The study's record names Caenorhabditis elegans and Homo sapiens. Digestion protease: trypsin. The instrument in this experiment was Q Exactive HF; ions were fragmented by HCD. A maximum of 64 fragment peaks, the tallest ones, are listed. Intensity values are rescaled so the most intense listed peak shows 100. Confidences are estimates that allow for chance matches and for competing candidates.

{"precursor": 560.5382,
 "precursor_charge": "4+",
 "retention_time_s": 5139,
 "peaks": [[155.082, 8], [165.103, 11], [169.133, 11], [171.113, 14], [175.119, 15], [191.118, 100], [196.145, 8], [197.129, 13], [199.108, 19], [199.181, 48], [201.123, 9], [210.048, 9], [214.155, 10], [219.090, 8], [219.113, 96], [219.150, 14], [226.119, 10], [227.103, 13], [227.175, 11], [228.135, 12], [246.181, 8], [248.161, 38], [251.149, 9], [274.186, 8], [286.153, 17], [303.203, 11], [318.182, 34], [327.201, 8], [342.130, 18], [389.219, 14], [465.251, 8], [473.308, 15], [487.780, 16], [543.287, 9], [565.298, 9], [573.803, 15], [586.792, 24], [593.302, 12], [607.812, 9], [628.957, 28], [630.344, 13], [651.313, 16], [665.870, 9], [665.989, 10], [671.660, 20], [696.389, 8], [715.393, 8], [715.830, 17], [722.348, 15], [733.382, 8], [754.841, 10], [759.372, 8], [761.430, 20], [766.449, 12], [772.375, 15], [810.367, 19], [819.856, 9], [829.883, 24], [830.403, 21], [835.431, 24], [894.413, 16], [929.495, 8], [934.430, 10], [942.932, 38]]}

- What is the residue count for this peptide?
  Residues: 18.

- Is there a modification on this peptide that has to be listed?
  No modification to report.

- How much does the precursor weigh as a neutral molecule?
  2238.124 Da; that is (m/z − 1.00728) times 4.

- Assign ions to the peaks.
  248.161 (y2 +TK), 586.792 (y9^2), 651.313 (y10^2 +E), 715.830 (y11^2 +E), 772.375 (y12^2 +L), 829.883 (y13^2 +D), 894.413 (y14^2 +E), 942.932 (y15^2 +P), 628.957 (y15^3), 671.660 (y16^3 +K), 227.175 (b2 +LI), 696.389 (b6), 934.430 (y15-NH3^2), 169.133 (b3-H2O^2), 199.181 (a2), 342.130 (int. PED)

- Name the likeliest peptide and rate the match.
  LIKPEDLEEHERLMEETK, probability 0.99

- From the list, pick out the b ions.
  b2 and b6.

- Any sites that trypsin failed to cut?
  Yes; the enzyme missed 1, after R12.